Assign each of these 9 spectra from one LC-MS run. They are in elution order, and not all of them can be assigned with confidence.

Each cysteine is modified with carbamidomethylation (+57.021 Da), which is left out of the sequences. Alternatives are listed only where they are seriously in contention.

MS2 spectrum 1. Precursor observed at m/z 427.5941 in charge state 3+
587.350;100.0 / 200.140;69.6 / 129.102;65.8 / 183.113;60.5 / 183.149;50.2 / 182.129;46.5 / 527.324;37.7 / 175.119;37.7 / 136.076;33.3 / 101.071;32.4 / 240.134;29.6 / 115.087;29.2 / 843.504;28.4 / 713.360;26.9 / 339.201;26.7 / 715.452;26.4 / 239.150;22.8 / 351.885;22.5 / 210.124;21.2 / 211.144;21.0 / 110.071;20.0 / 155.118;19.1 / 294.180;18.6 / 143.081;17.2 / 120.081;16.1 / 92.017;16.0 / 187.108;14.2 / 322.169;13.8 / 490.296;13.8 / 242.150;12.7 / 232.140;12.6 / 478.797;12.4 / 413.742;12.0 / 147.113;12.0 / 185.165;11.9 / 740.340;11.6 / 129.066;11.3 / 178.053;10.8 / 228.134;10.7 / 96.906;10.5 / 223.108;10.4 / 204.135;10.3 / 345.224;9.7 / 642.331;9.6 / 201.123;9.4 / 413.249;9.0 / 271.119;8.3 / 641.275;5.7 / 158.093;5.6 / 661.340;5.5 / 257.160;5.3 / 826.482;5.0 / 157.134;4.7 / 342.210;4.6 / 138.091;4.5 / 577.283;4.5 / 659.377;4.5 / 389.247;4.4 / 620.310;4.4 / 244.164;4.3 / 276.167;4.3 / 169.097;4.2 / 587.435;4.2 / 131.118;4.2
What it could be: unknown

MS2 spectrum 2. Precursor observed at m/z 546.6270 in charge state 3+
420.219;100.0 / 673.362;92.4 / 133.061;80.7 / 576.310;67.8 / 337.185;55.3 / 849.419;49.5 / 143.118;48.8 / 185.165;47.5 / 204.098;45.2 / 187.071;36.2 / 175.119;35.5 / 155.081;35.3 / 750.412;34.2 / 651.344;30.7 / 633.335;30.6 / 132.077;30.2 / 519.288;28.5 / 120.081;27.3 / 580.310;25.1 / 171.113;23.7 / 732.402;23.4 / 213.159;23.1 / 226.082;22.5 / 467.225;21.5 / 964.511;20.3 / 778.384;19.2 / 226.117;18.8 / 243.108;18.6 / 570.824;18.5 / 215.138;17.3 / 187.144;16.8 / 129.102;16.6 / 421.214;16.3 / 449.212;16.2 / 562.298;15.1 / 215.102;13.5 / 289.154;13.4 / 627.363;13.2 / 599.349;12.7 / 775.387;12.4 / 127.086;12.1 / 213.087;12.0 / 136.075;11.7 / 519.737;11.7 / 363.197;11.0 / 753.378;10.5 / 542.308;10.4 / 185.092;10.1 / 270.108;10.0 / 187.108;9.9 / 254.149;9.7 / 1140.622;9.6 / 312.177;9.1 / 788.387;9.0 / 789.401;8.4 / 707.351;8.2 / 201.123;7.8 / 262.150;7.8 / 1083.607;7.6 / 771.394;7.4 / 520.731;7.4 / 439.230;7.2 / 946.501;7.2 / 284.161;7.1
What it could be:
1. ETVHIAVVDPGVGTSR selected as M+1 [99%]
Calculated mass: 1635.8580 Da | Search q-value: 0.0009 | Stretches of unproven order: E1-H4
Fragment annotation:
* 420.219 = y4
* 673.362 = y7
* 576.310 = y6
* 337.185 = y7^2
* 143.118 = internal AV-CO
* 175.119 = y1
* 155.081 = internal PG
* 750.412 = b7
* 651.344 = b6
* 633.335 = b6-H2O
* 519.288 = y5
* 580.310 = b5
* 171.113 = internal AV
* 732.402 = b7-H2O
* 467.225 = b4
* 964.511 = b9
* 449.212 = b4-H2O
* 562.298 = b5-H2O
* 215.102 = internal VD
* 127.086 = internal PG-CO
* 213.087 = b2-H2O
* 363.197 = y3
* 270.108 = internal DPG
* 187.108 = internal VD-CO
* 254.149 = internal PGV
* 788.387 = y8
* 201.123 = internal TV
* 262.150 = y2
* 439.230 = a4
* 946.501 = b9-H2O

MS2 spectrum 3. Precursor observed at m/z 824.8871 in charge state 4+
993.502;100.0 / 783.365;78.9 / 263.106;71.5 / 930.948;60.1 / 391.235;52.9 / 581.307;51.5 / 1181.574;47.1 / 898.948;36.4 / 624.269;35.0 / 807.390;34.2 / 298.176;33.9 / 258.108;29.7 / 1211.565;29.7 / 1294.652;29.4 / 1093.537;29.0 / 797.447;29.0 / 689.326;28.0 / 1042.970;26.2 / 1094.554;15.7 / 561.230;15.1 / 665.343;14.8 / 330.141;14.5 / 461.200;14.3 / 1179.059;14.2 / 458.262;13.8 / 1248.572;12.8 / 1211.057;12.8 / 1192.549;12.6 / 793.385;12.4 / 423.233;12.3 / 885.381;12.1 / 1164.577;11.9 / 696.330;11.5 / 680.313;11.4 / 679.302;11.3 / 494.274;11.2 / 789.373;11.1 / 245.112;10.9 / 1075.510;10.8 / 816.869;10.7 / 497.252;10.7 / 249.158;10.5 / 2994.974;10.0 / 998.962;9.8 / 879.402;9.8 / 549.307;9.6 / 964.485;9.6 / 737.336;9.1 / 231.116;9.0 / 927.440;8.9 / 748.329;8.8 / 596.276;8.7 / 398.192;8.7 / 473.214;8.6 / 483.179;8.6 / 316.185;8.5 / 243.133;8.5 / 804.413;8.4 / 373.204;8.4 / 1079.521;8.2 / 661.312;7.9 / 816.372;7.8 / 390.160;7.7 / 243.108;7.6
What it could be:
1. STSNQMVKPYQGDPQM[Oxidation]GHLSTPISDSAFTR [85%]
Calculated mass: 3295.5238 Da | Error: -1.4 ppm | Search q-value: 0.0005 | Termini: one end was not made by the enzyme | Stretches of unproven order: S1-N4, Q5-V7, P9-G12, P14-H18, P22-I23, F28-R30
Fragment annotation:
* 993.502 = y9
* 783.365 = y7
* 930.948 = y17^2
* 581.307 = y5
* 1181.574 = y11
* 898.948 = y17-CH4SO^2
* 298.176 = internal PIS
* 258.108 = b3-H2O
* 1211.565 = y22^2+i
* 1294.652 = y12
* 1094.554 = y10
* 561.230 = internal PYQGD
* 330.141 = internal SNQ
* 1179.059 = y22-CH4SO^2
* 1248.572 = b23-H2O^2
* 1211.057 = y22^2
* 1192.549 = b22-NH3^2
* 423.233 = y3
* 696.330 = y6
* 680.313 = internal PQM[Oxidation]GHL
* 679.302 = y6-NH3
* 494.274 = y4
* 497.252 = y9^2
* 231.116 = internal MV
* 748.329 = b7
* 473.214 = internal NQMV
* 661.312 = b12^2
* 390.160 = b4
* 243.108 = internal NQ

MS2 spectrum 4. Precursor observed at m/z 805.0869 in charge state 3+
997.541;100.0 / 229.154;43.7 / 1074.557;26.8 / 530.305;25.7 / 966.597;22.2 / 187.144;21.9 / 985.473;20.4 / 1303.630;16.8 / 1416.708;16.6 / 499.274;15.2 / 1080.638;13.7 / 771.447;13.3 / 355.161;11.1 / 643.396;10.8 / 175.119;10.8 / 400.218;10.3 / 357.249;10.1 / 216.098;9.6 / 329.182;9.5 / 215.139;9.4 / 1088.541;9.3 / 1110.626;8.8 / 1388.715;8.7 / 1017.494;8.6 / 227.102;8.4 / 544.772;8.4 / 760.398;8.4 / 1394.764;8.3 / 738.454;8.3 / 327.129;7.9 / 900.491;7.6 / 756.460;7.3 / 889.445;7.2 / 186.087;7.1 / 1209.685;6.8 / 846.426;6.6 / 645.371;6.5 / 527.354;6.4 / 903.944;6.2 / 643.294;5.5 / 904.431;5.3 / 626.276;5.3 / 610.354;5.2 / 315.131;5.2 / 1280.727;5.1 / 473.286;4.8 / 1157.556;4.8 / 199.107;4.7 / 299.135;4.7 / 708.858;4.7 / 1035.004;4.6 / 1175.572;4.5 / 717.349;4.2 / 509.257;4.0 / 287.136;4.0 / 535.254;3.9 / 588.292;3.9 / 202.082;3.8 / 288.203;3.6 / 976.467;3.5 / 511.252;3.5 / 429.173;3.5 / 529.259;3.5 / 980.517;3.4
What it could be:
1. IDRFLDEQASQLPEQLGGQIR [99%]
Calculated mass: 2412.2397 Da | Error: -0.4 ppm | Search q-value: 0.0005 | Termini: one end was not made by the enzyme | Stretches of unproven order: I1-L5, G18-Q19
Fragment annotation:
* 997.541 = y9
* 530.305 = y5
* 1303.630 = b11
* 1416.708 = b12
* 499.274 = y9^2
* 771.447 = y7
* 355.161 = internal PEQ
* 643.396 = y6
* 175.119 = y1
* 400.218 = internal ASQL
* 216.098 = internal SQ
* 329.182 = internal SQL
* 1088.541 = b9
* 1110.626 = y10
* 1388.715 = a12
* 1017.494 = b8
* 227.102 = internal PE
* 544.772 = b9^2
* 760.398 = b6
* 900.491 = y8
* 889.445 = b7
* 186.087 = internal GQ
* 645.371 = b5
* 473.286 = y4
* 1157.556 = b10-H2O
* 199.107 = internal PE-CO
* 708.858 = b12^2
* 1175.572 = b10
* 509.257 = b8^2
* 287.136 = internal QAS
* 588.292 = b10^2
* 288.203 = y2
* 980.517 = y9-NH3

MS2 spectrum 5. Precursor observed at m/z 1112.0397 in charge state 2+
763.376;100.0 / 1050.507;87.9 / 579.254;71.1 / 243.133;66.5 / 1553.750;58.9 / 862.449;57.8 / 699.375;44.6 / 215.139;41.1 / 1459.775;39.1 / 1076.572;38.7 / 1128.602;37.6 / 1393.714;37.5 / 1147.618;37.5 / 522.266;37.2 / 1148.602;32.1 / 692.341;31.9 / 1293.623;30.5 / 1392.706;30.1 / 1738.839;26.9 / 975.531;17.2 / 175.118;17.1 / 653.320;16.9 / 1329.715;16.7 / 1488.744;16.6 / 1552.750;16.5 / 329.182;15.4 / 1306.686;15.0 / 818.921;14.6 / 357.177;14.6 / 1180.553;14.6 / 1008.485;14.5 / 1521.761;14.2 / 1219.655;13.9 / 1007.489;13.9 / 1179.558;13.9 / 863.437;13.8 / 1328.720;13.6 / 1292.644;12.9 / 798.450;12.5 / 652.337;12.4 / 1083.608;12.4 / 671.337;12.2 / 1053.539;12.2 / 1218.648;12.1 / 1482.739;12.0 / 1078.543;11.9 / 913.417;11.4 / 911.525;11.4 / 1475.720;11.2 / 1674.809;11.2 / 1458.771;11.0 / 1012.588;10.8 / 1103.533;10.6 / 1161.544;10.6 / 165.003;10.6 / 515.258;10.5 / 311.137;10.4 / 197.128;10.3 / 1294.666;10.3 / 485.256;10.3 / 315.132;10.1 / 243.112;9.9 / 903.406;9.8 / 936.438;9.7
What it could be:
1. EIIENACSSAATIVAIQEM[Oxidation]R selected as M+1 [75%]
2. EIIEN[Deamidated]ACSSAATIVAIQEM[Oxidation]R [25%]
Fragment annotation (first sequence):
* 763.376 = y6
* 579.254 = y4
* 243.133 = b2
* 1553.750 = y14+i
* 862.449 = y7
* 699.375 = y6-CH4SO
* 215.139 = a2
* 1076.572 = y9
* 1393.714 = y13+i
* 1147.618 = y10
* 692.341 = y5
* 1392.706 = y13
* 975.531 = y8
* 175.118 = y1
* 653.320 = b6-NH3
* 1329.715 = y13-CH4SO+i
* 1488.744 = y14-CH4SO
* 1552.750 = y14
* 357.177 = internal IEN
* 1219.655 = y11+i
* 1328.720 = y13-CH4SO
* 798.450 = y7-CH4SO
* 652.337 = b6-H2O
* 1083.608 = y10-CH4SO
* 1218.648 = y11
* 911.525 = y8-CH4SO
* 515.258 = y4-CH4SO
* 485.256 = b4

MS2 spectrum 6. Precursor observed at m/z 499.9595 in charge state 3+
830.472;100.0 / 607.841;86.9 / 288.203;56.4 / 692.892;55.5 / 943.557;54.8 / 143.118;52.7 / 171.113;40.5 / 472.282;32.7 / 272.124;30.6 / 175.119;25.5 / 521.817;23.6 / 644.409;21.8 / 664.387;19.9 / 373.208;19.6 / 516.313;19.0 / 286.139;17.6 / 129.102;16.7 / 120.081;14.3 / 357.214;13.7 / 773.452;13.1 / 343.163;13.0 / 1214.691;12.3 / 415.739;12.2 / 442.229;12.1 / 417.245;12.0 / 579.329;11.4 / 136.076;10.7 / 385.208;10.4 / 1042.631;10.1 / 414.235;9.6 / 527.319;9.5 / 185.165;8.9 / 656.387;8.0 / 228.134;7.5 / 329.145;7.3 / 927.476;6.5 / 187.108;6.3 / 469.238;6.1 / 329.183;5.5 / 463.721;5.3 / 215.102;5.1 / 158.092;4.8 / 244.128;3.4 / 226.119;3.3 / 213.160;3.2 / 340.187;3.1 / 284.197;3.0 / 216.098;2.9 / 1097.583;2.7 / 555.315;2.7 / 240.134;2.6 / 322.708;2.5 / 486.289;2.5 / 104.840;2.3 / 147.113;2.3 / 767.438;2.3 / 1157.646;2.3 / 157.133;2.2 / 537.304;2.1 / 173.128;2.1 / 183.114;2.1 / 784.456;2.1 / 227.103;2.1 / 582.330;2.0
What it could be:
1. SQLLSAIQAVLPEK selected as M+1 [55%]
Fragment annotation:
* 373.208 = y3
* 129.102 = y1-H2O
* 656.387 = y6
* 187.108 = y3^2
* 329.183 = b3
* 216.098 = b2
* 486.289 = y4
* 147.113 = y1
* 767.438 = y7-NH3
* 784.456 = y7
* 582.330 = b6-H2O

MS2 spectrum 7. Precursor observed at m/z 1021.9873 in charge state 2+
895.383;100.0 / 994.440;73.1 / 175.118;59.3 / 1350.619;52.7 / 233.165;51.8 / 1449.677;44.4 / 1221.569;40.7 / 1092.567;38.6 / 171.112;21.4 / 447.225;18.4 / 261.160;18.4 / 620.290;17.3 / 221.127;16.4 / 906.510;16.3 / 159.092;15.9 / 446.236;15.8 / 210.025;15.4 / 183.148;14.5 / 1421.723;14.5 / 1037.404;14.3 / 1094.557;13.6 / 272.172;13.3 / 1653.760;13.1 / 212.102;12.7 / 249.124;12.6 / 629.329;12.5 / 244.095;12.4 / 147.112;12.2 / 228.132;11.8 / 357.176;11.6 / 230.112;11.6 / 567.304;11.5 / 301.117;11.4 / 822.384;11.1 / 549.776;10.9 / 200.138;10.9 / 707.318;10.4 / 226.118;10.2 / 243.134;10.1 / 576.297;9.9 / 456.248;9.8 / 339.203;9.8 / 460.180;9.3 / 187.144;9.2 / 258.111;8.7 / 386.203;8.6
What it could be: no reliable match

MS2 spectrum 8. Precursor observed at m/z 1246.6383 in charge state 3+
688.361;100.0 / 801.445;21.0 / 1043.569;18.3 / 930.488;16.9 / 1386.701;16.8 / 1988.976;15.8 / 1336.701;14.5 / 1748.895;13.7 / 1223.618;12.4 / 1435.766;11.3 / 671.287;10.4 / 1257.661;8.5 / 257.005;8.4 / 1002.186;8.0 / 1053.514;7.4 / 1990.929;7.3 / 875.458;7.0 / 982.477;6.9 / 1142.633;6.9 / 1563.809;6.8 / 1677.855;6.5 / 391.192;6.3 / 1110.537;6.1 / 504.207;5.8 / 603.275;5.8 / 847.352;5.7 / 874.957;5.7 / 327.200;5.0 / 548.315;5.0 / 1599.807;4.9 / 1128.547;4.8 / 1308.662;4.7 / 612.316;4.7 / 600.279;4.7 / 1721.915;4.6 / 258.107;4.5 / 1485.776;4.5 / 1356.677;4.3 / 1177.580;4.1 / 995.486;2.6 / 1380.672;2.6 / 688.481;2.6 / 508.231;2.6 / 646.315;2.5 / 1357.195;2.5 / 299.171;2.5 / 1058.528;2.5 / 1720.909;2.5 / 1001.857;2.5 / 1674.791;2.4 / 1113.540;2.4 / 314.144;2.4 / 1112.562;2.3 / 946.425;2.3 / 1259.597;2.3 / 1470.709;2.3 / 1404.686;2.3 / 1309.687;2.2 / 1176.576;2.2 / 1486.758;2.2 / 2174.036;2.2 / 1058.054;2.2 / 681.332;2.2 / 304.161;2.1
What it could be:
1. YRGMYPTLAGLIVQNAPYDKVEDVLEIPSLSER selected as M+1 [85%]
Calculated mass: 3735.9182 Da | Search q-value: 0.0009 | Stretches of unproven order: Y1-M4, P6-L8, P17-K20, P28-L30, E32-R33
Fragment annotation:
* 688.361 = y6
* 801.445 = y7
* 1043.569 = y9
* 930.488 = y8
* 1386.701 = y12
* 1336.701 = b12
* 1748.895 = b16
* 1223.618 = b11
* 1435.766 = b13
* 671.287 = b5
* 1257.661 = y11
* 1053.514 = b9
* 875.458 = b16^2+i
* 982.477 = b8
* 1142.633 = y10
* 1563.809 = b14
* 1677.855 = b15
* 391.192 = y3
* 1110.537 = b10
* 874.957 = b16^2
* 612.316 = b11^2
* 1721.915 = a16+i
* 1485.776 = y13
* 508.231 = b4
* 1720.909 = a16
* 314.144 = internal QNA
* 304.161 = y2

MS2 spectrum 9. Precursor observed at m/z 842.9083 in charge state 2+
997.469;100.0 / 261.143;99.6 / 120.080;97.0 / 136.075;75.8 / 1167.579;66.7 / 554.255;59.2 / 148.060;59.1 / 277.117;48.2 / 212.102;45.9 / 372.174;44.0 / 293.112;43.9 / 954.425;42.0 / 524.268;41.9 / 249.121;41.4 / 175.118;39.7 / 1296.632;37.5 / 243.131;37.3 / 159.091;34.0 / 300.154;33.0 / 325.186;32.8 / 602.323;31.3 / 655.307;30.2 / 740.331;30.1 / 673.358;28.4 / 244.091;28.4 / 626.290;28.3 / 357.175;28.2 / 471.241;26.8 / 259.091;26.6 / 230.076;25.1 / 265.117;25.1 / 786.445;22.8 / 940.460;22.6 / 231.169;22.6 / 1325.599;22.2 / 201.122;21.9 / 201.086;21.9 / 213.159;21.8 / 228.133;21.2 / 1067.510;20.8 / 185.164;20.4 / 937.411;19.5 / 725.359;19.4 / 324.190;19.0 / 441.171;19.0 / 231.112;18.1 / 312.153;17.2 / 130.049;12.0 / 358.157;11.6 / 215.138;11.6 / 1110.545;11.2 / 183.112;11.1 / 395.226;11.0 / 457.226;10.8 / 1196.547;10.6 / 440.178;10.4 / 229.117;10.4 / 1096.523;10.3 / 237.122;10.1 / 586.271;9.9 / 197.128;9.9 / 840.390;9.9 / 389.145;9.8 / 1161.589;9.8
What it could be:
1. NDPNIWDVLEEVIE [99%]
Calculated mass: 1683.7992 Da | Error: +1.7 ppm | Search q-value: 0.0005 | Termini: one end was not made by the enzyme | Stretches of unproven order: N1-D2, P3-N4, D7-V8
Fragment annotation:
* 261.143 = y2
* 554.255 = b5
* 148.060 = y1
* 372.174 = internal LEE
* 954.425 = b8
* 243.131 = y2-H2O
* 159.091 = imm W
* 325.186 = internal PNI
* 740.331 = b6
* 626.290 = internal PNIWD
* 471.241 = y4-H2O
* 230.076 = b2
* 1325.599 = b11
* 1067.510 = b9
* 725.359 = internal PNIWDV
* 441.171 = b4
* 130.049 = y1-H2O
* 358.157 = internal EEV
* 457.226 = internal DVLE
* 1196.547 = b10

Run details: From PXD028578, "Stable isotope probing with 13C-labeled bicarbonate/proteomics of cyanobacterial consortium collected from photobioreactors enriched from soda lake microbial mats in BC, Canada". Species of origin: Phormidium sp. OSCR. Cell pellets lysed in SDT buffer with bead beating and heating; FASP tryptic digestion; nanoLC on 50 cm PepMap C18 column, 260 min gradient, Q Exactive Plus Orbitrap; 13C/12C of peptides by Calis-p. Conditions of this sample: material: cell pellet; treatment: 13C-bicarbonate (2% 13C); setting: stirred photobioreactor, 16:8 h light:dark. Digestion of the proteins employed trypsin. Ion dissociation was performed by HCD.